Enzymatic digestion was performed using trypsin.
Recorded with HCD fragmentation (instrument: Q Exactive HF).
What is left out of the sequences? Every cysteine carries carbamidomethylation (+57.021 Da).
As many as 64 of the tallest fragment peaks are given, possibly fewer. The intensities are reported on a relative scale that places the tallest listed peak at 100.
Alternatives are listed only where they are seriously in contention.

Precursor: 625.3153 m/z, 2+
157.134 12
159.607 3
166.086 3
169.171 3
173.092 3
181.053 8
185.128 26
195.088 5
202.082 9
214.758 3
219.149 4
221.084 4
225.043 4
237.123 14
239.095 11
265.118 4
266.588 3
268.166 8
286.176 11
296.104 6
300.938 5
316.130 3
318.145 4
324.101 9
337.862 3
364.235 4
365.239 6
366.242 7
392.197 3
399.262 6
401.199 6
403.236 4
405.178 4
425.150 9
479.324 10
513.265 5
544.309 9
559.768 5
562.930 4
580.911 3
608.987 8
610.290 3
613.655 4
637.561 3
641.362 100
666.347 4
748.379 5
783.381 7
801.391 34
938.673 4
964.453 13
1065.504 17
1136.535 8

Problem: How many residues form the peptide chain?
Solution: It contains 11 residues.

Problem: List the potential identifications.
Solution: IATYCPPTQAK
Confidence: 0.99
Also possible: none found

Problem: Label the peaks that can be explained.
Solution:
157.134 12 a2
159.607 3 ?
166.086 3 ?
169.171 3 ?
173.092 3 internal-AT
181.053 8 ?
185.128 26 b2
195.088 5 ?
202.082 9 ?
214.758 3 ?
219.149 4 ?
221.084 4 ?
225.043 4 ?
237.123 14 internal-TY-CO
239.095 11 ?
265.118 4 internal-TY
266.588 3 ?
268.166 8 b3-H2O
286.176 11 b3
296.104 6 internal-YC-CO
300.938 5 ?
316.130 3 ?
318.145 4 ?
324.101 9 internal-YC
337.862 3 ?
364.235 4 ?
365.239 6 ?
366.242 7 ?
392.197 3 y7-H2O(2+)
399.262 6 ?
401.199 6 y7(2+)
403.236 4 ?
405.178 4 ?
425.150 9 internal-TYC
479.324 10 ?
513.265 5 ?
544.309 9 y5
559.768 5 y10-H2O(2+)
562.930 4 ?
580.911 3 ?
608.987 8 ?
610.290 3 ?
613.655 4 ?
637.561 3 ?
641.362 100 y6
666.347 4 ?
748.379 5 ?
783.381 7 y7-H2O
801.391 34 y7
938.673 4 ?
964.453 13 y8
1065.504 17 y9
1136.535 8 y10